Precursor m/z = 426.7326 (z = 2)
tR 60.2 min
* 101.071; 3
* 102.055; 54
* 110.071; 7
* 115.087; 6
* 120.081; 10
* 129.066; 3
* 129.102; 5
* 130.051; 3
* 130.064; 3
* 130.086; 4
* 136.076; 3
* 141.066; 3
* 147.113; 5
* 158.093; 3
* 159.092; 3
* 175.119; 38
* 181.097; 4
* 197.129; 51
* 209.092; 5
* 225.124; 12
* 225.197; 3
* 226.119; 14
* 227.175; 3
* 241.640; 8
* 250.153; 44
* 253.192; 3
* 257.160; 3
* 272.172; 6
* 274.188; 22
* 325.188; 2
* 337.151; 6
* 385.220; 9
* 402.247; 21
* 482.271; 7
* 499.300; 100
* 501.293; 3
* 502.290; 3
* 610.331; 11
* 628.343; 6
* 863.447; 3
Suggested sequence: (pyro)-QLEPQVR
Estimated confidence: 99%
Mods: cyclisation to pyroglutamate on the N-terminus | Chemical formula: C37H61N11O12 | Theoretical neutral mass: 851.4501 Da | Precursor error: +0.6 ppm | Explained intensity: 81% | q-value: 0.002
Peak annotations:
499.300 y4
102.055 immonium E
197.129 a2
250.153 y4(2+)
175.119 y1
274.188 y2
402.247 y3
226.119 internal PQ
225.124 b2
610.331 y5-H2O
385.220 y3-NH3
241.640 y4-NH3(2+)
482.271 y4-NH3
628.343 y5
158.093 y1-NH3
101.071 immonium Q
257.160 y2-NH3
325.188 internal PQV

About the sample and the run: Species of origin: Bombyx mori. Sample details: material: whole animal; time: egg, freshly laid (white); stage: egg. Digestion of the proteins employed trypsin. Instrument used: Orbitrap Exploris 480. Fragmentation used: HCD.